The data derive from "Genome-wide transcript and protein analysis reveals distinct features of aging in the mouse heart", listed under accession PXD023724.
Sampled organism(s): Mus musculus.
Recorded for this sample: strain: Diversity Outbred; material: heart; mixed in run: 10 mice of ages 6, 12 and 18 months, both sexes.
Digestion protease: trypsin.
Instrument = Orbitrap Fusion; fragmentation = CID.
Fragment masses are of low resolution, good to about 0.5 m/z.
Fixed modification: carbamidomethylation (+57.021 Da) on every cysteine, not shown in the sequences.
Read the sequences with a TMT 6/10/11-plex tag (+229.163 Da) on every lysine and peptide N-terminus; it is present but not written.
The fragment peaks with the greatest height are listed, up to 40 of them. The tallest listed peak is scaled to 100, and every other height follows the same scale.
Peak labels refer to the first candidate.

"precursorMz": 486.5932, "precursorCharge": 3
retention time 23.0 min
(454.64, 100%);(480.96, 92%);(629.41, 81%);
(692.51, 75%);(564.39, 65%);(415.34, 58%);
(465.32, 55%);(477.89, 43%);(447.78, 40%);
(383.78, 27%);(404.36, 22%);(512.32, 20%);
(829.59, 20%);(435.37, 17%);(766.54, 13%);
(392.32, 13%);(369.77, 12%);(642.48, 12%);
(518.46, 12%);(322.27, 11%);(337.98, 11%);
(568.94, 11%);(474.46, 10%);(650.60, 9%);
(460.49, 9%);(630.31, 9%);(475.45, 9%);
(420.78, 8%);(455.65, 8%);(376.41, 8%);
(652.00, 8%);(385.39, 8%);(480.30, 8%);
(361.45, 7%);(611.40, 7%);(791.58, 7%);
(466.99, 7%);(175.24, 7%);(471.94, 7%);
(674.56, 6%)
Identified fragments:
y1+	175.24
y2+	322.27
y5-H2O++	337.98
a2+	376.41
b5++	383.78
b2+	404.36
y6++	415.34
y3+	435.37
b6++	447.78
p-H2O+++	480.96
b7++	512.32
y4+	564.39
b8++	568.94
b4-H2O+	611.40
b4+	629.41
b4+ iso1	630.31
b9++	642.48
y5-H2O+	674.56
y5+	692.51
b5+	766.54
y6+	829.59
Interpretation: SSPQHQELFR
How sure: 99%
Error: -3.3 ppm
Share of listed intensity explained: 64%
Protein's organism: Mus musculus
Termini: one end was not made by the enzyme
Order taken from the database: S1-S2, P3-Q4